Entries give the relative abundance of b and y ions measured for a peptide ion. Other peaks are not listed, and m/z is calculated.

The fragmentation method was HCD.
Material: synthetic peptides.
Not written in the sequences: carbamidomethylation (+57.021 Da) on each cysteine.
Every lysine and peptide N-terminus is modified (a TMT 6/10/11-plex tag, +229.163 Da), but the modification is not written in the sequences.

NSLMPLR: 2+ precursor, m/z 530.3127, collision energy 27
> 175.119 999 "y1"
> 344.213 160 "b1"
> 385.256 120 "y3"
> 431.245 130 "b2"
> 516.296 60 "y4"
> 544.329 370 "b3"
> 629.380 50 "y5"
> 675.370 749 "b4"
> 716.412 110 "y6"
> 772.422 30 "b5"
> 885.507 230 "b6"

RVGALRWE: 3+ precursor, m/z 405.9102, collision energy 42
> 148.060 400 "y1"
> 193.639 949 "b1++"
> 271.684 230 "b3++"
> 307.203 799 "b4++"
> 334.140 370 "y2"
> 363.745 490 "b5++"
> 386.271 160 "b1"
> 441.795 140 "b6++"
> 490.241 619 "y3"
> 542.361 120 "b3"
> 603.325 929 "y4"
> 613.398 400 "b4"
> 674.362 470 "y5"
> 726.482 410 "b5"
> 731.383 999 "y6"
> 830.452 350 "y7"

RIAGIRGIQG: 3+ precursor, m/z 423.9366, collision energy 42
> 193.639 999 "b1++"
> 204.098 250 "y2"
> 250.181 62 "b2++"
> 285.700 94 "b3++"
> 314.211 687 "b4++"
> 370.753 500 "b5++"
> 386.271 343 "b1"
> 448.803 125 "b6++"
> 477.314 468 "b7++"
> 499.355 125 "b2"
> 530.305 125 "y5"
> 533.856 375 "b8++"
> 627.414 219 "b4"
> 643.389 94 "y6"
> 700.410 343 "y7"
> 740.498 312 "b5"
> 771.447 468 "y8"
> 884.531 281 "y9"

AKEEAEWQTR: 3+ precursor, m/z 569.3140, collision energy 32
> 175.119 519 "y1"
> 276.167 60 "y2"
> 301.207 40 "b1"
> 329.736 80 "b2++"
> 394.258 190 "b3++"
> 404.225 50 "y3"
> 458.779 330 "b4++"
> 494.297 160 "b5++"
> 558.819 999 "b6++"
> 590.305 280 "y4"
> 651.858 410 "b7++"
> 703.367 120 "y9++"
> 715.888 480 "b8++"
> 719.347 60 "y5"
> 766.411 360 "b9++"
> 790.384 220 "y6"
> 919.427 110 "y7"
> 1048.469 50 "y8"
> 1116.630 40 "b6"

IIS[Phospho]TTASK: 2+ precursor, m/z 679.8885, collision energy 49
> 343.254 999 "b1"
> 376.276 410 "y1"
> 456.338 220 "b2"
> 463.308 320 "y2"
> 534.345 170 "y3"
> 635.393 100 "y4"
> 736.440 90 "y5"

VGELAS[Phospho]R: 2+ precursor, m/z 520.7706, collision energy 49
> 175.119 589 "y1"
> 329.239 250 "b1"
> 386.260 330 "b2"
> 515.303 999 "b3"
> 628.387 160 "b4"
> 699.424 20 "b5"

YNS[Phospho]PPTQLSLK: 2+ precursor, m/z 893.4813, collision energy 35
> 376.276 609 "y1"
> 393.234 440 "b1"
> 489.360 220 "y2"
> 507.276 430 "b2"
> 556.847 210 "y8++"
> 576.392 380 "y3"
> 689.476 210 "y4"
> 817.534 80 "y5"
> 918.582 70 "y6"
> 1015.635 190 "y7"
> 1112.688 999 "y8"